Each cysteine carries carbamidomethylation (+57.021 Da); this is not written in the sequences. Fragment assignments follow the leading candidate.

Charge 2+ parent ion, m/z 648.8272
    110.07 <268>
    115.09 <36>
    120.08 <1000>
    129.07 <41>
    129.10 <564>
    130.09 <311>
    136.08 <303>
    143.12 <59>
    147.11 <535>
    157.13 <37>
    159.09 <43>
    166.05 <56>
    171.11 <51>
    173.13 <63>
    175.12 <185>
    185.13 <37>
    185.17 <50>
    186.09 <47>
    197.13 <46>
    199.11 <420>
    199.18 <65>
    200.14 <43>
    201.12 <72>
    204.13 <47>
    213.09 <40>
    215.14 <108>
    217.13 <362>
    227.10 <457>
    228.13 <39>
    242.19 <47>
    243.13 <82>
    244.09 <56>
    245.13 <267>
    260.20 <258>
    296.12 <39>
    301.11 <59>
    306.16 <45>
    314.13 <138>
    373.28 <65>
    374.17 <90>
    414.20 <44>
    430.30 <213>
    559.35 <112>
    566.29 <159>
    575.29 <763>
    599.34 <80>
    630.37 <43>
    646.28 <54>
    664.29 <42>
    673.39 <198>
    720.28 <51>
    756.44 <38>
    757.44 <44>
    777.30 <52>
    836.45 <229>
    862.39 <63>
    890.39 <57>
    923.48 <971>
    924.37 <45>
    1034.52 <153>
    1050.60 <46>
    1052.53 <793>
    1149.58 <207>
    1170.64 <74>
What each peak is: 120.08 = immonium F, 129.10 = y1-18, 130.09 = y1-17, 136.08 = immonium Y, 143.12 = internal GL-28, 147.11 = y1, 171.11 = internal GL, 199.11 = internal PE-28, 217.13 = a2, 227.10 = internal PE, 242.19 = y2-18, 244.09 = internal NE, 245.13 = b2, 260.20 = y2, 296.12 = internal PES-18, 301.11 = internal NEG, 314.13 = internal PES, 373.28 = y3, 374.17 = b3, 414.20 = internal NEGL, 430.30 = y4, 559.35 = y5, 566.29 = y10-18^2, 575.29 = y10^2, 673.39 = y6, 720.28 = internal PESYNE, 836.45 = y7, 923.48 = y8, 924.37 = b8, 1034.52 = y9-18, 1052.53 = y9, 1149.58 = y10
Peptide matches:
#1 FPESYNEGLLK (0.99)
Molecular formula: C60H89N13O19 | Theoretical neutral mass: 1295.6398 Da | Mass error: +0.1 ppm | Share of listed intensity explained: 82% | Bond coverage: 10 of 10 | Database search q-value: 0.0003 | From protein: Global transcriptional regulator CodY (codY, A0A857DFZ3) | Protein positions: 73-83 | Measured neutral mass: 1295.640 Da | Order not shown by the fragments: none

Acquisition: The peptides come from proteins digested with trypsin. Data were collected with HCD fragmentation on Orbitrap Exploris 480.